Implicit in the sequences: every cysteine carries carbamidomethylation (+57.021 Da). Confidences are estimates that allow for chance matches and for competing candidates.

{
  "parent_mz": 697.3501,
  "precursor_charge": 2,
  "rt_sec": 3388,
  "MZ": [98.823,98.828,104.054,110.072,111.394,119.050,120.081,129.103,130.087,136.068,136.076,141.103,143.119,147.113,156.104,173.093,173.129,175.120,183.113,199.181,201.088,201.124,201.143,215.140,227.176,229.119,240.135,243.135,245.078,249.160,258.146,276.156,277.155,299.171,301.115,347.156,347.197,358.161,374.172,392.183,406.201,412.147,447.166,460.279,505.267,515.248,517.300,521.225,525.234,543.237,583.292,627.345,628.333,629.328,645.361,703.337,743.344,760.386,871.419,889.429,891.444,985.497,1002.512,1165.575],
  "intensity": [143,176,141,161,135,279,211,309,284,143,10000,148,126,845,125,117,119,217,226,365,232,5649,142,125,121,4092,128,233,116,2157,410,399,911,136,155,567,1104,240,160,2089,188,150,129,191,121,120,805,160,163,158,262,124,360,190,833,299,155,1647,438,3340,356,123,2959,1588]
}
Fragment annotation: 147.113 (y1 +K), 276.156 (y2 +E), 347.197 (y3 +A), 460.279 (y4 +L), 517.300 (y5 +G), 645.361 (y6 +Q), 760.386 (y7 +D), 889.429 (y8 +E), 1002.512 (y9 +L), 1165.575 (y10 +Y), 583.292 (y10²⁺), 229.119 (b2 +DL), 392.183 (b3 +Y), 505.267 (b4 +L), 129.103 (y1-H2O), 130.087 (y1-NH3), 258.146 (y2-H2O), 627.345 (y6-H2O), 628.333 (y6-NH3), 871.419 (y8-H2O), 374.172 (b3-H2O), 201.124 (a2), 173.093 (int AE-CO), 201.088 (int AE), 215.140 (int LE-CO), 243.135 (int LE), 245.078 (int ED), 249.160 (int LY-CO), 277.155 (int LY), 299.171 (int QGL), 301.115 (int DQG), 358.161 (int LED), 406.201 (int YLE), 521.225 (int YLED), 136.076 (immonium Y)
Best hit: DLYLEDQGLAEK
How sure: very strong
Precursor error: +6.0 ppm
Share of listed intensity explained: 89%
Bonds covered: 10 of 11
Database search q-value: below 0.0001
Species: Mus musculus
Precursor neutral mass: 1392.686 Da

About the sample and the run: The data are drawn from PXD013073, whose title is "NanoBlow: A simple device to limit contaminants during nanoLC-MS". The origin of the sample is Mus musculus. Conditions of this sample: material: brain tryptic digest; dose: 100 ng peptide injected. enzyme=trypsin. Acquisition: HCD on Q Exactive.